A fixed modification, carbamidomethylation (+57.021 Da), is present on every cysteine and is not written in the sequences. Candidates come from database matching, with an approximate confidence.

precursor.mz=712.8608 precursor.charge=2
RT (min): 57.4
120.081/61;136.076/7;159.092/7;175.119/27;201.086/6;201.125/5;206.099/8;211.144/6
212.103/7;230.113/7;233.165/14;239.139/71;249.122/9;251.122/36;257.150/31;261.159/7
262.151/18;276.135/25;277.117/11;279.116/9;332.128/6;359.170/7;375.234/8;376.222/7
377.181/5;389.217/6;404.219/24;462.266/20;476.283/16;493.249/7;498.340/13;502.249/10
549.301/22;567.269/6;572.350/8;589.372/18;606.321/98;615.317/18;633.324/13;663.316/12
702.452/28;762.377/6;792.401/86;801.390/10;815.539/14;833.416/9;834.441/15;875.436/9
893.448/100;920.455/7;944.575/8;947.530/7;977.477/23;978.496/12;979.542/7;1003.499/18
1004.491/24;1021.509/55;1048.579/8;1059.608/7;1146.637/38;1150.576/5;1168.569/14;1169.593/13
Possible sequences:
1) (ac)-TLFQTWGSSISR	99%
Mods: acetylation on the N-terminus; Calculated monoisotopic mass: 1423.7096 Da; Explained intensity: 67%; Cleavages seen: 10 of 11; Taxon: Homo sapiens; Precursor neutral mass: 1423.707 Da
Peak annotations:
120.08,imm. F
159.09,imm. W
175.12,y1+
201.13,internal SI
212.10,internal QT-H2O
230.11,internal QT
233.17,internal LF-CO
239.14,b2-H2O+
257.15,b2+
261.16,internal LF
262.15,y2+
276.14,internal FQ
359.17,internal FQT-H2O
375.23,y3+
376.22,a3+
377.18,internal FQT
389.22,internal LFQ
404.22,b3+
462.27,y4+
502.25,y9-H2O++
549.30,y5+
606.32,y6+
615.32,b5-H2O+
633.32,b5+
792.40,y7+
801.39,b6-H2O+
875.44,y8-H2O+
893.45,y8+
1003.50,y9-H2O+
1021.51,y9+
1150.58,y10-H2O+
1168.57,y10+

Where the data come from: Source organism: Homo sapiens. The peptides come from proteins digested with trypsin. Fragmentation used: HCD.